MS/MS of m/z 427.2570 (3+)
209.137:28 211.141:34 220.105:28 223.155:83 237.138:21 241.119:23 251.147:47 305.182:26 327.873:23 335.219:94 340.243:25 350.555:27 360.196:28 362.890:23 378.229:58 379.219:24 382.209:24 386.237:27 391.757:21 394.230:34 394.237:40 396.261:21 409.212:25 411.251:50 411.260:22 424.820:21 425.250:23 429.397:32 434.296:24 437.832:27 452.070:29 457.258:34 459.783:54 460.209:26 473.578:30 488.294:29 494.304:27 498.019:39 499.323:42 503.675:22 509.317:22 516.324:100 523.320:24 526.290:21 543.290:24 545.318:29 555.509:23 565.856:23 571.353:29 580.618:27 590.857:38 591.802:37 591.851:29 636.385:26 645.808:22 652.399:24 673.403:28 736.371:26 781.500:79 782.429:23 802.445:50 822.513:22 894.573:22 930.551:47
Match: VHLKEKGKPLM
Estimated confidence: near certain
Other candidates: none
Mods: none
Chemical formula: C58H102N16O14S
Precursor error: +0.7 ppm
Matched intensity: 20%
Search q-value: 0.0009
Measured neutral mass: 1278.749 Da
Peak annotations: a2 at 209.137; b2 at 237.138; y3 at 360.196; y10^3 at 394.237; y8-NH3^2 at 457.258; y4 at 488.294; b9^2 at 509.317; y5 at 545.318; b10^2 at 565.856; y10^2 at 590.857; y6 at 673.403; y7 at 802.445; y8 at 930.551

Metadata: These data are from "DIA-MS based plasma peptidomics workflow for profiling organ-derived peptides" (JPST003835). Origin (species): Mus musculus. Recorded for this sample: material: kidney; extract: endogenous peptide extract. The samples were not digested with a protease. The mass spectrometer used for acquisition was timsTOF HT.